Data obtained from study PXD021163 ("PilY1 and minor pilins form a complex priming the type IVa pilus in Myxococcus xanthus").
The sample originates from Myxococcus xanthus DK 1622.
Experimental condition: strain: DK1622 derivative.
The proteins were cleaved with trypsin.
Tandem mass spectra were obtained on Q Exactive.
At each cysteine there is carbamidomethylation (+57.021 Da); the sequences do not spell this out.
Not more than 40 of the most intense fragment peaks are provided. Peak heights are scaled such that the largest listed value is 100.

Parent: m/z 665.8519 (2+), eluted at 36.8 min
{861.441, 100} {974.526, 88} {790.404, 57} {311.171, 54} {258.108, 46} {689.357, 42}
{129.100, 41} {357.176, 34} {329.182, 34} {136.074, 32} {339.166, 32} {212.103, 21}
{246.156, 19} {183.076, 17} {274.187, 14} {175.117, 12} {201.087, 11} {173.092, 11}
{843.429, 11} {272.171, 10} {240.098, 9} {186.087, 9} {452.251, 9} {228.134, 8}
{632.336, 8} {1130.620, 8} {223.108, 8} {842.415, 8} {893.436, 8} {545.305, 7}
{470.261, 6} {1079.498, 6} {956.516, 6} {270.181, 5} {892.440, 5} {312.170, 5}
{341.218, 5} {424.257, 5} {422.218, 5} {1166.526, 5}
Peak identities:
y9	861.44
y10	974.53
y8	790.40
b3	258.11
y7	689.36
b4	357.18
a4	329.18
b4-18	339.17
y2	246.16
b2-18	183.08
y1	175.12
b2	201.09
a2	173.09
b3-18	240.10
b5-18	452.25
int AGV	228.13
y6	632.34
y12	1130.62
y5	545.31
b5	470.26
int GVI	270.18
int AGVI	341.22
y9-18(2+)	422.22
Top candidate: EAGVIATGSGLEAR
Posterior probability: 99%
Also possible: -
Modified residues: none
Molecular formula: C55H95N17O21
Theoretical neutral mass: 1329.6888 Da
Precursor mass error: +0.3 ppm
Intensity explained: 70%
Bonds covered: 10 of 13
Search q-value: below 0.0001
Measured neutral mass: 1329.689 Da
Order taken from the database: E1-A2, G10-E12